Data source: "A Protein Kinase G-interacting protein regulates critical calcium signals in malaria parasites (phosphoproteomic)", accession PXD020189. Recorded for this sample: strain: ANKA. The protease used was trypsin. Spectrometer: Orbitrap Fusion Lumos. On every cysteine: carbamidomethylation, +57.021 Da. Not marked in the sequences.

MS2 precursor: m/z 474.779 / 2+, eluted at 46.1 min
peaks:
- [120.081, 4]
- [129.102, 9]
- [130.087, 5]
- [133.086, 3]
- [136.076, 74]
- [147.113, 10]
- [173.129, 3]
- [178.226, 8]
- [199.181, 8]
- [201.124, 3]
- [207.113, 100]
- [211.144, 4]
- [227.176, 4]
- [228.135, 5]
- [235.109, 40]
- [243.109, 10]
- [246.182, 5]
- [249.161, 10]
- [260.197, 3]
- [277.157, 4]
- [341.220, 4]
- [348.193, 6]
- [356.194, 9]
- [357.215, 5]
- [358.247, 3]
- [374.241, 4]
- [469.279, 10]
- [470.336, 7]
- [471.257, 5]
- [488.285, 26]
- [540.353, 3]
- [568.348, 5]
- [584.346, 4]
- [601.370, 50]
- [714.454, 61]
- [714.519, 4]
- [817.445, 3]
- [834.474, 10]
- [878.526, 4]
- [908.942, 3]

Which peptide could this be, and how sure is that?
AYLLNQVK - 0.99

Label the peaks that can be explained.
207.113 [a2] | 136.076 [Y immonium] | 714.454 [y6] | 601.370 [y5] | 235.109 [b2] | 488.285 [y4] | 147.113 [y1] | 249.161 [internal YL-CO] | 243.109 [internal NQ] | 469.279 [internal LLNQ] | 356.194 [internal LNQ] | 129.102 [y1-H2O] | 199.181 [internal LL-CO] | 348.193 [b3] | 228.135 [internal LN] | 246.182 [y2] | 471.257 [y4-NH3] | 357.215 [y3-NH3] | 130.087 [y1-NH3] | 374.241 [y3] | 227.176 [internal LL] | 584.346 [y5-NH3] | 277.157 [internal YL] | 341.220 [internal LLN]

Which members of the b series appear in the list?
b2 and b3.